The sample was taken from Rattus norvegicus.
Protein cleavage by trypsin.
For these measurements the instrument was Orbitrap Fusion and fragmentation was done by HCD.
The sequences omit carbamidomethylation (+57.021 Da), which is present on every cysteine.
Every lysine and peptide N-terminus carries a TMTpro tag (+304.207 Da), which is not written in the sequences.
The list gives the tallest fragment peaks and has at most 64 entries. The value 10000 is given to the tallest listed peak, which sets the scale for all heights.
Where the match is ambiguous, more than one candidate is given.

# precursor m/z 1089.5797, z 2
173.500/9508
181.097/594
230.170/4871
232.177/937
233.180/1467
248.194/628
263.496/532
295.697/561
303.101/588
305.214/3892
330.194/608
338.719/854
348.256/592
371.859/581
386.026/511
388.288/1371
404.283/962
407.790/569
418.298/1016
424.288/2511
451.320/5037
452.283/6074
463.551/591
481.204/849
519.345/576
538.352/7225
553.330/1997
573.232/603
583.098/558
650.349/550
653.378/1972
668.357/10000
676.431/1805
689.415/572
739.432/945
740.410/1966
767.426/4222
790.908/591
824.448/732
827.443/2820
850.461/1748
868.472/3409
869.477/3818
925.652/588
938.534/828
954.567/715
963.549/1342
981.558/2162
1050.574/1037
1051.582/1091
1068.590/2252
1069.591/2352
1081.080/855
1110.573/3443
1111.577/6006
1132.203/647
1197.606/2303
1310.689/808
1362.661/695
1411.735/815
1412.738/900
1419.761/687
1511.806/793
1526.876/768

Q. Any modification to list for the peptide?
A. No, none.

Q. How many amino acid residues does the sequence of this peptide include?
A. Length: 14 residues.

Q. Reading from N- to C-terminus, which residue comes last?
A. K, lysine.

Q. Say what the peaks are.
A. whole tag = 305.214, a1 = 424.288, y1 = 451.320, b1 = 452.283, y2 = 538.352, b2 = 553.330, internal-PWSSD = 573.232, b3-H2O = 650.349, y3 = 653.378, b3 = 668.357, a4 = 739.432, y4 = 740.410, b4 = 767.426, y5 = 827.443, b5-H2O = 850.461, b5 = 868.472, b6-H2O = 963.549, b6 = 981.558, b7-H2O = 1050.574, b7-H2O 13C = 1051.582, b7 = 1068.590, b7 13C = 1069.591, y7 = 1110.573, y8 = 1197.606, y9 = 1310.689, y10 = 1411.735, y10 13C = 1412.738

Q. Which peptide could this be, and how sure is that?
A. FTDVTLSPWSSDSK - high

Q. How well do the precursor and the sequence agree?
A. The theoretical value, m/z 1089.5823, yields a relative error of -2.4 ppm.

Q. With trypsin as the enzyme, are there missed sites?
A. No, none.

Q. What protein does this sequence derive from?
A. Protein Aster-A (Gramd1a, Q3KR56), residues 406 to 419.

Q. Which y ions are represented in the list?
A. y1, y2, y3, y4, y5, y7, y8, y9 and y10.